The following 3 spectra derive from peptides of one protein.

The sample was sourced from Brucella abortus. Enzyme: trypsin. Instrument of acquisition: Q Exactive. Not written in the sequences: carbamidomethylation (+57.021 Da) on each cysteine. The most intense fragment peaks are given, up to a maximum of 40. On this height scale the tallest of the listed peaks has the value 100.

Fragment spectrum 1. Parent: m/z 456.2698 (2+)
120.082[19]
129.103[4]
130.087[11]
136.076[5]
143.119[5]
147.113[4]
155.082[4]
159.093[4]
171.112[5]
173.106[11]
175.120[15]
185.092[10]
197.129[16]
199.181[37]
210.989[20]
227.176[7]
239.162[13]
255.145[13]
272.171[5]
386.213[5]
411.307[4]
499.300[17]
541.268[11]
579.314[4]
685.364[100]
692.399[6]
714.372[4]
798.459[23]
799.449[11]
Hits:
  ILGEINPR	99%
Explained peaks:
- 143.119: internal LG-CO
- 171.112: internal LG
- 175.120: y1
- 199.181: a2
- 227.176: b2
- 255.145: y2-NH3
- 272.171: y2
- 386.213: y3
- 499.300: y4
- 685.364: y6
- 798.459: y7

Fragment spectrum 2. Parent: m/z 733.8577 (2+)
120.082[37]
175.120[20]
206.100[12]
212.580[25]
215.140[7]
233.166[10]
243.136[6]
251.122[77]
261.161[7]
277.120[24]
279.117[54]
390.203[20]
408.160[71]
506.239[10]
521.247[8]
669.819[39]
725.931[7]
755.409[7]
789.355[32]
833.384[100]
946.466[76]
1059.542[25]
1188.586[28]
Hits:
  MFELLTPEEMAR	99%
Explained peaks:
- 120.082: immonium F
- 175.120: y1
- 215.140: internal LT
- 243.136: internal EL
- 251.122: a2
- 277.120: internal FE
- 279.117: b2
- 390.203: internal FEL
- 408.160: b3
- 506.239: y4
- 521.247: b4
- 833.384: y7
- 946.466: y8
- 1059.542: y9
- 1188.586: y10

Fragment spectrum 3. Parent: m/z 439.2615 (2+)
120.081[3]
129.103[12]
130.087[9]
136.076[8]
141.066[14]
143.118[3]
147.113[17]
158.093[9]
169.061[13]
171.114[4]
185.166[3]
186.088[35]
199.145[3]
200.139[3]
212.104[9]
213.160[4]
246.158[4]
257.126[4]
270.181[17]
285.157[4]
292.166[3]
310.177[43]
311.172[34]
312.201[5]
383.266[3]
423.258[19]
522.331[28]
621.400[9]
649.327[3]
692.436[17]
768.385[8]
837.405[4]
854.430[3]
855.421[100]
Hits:
  ANAVVIYK	99%
Explained peaks:
- 129.103: y1-H2O
- 130.087: y1-NH3
- 136.076: immonium Y
- 143.118: internal AV-CO
- 147.113: y1
- 158.093: a2
- 169.061: b2-NH3
- 171.114: internal AV
- 185.166: internal VI-CO
- 186.088: b2
- 199.145: internal VV
- 213.160: internal VI
- 257.126: b3
- 270.181: internal AVV
- 285.157: internal NAV
- 292.166: y2-H2O
- 310.177: y2
- 383.266: internal AVVI
- 423.258: y3
- 522.331: y4
- 621.400: y5
- 692.436: y6

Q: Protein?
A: Bifunctional NAD(P)H-hydrate repair enzyme (nnrE, Q57DC3).

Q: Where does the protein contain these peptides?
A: MFELLTPEEMAR (1-12), ILGEINPR (206-213), ANAVVIYK (406-413).

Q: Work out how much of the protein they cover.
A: They cover 6% of the protein, 28 of its 501 residues.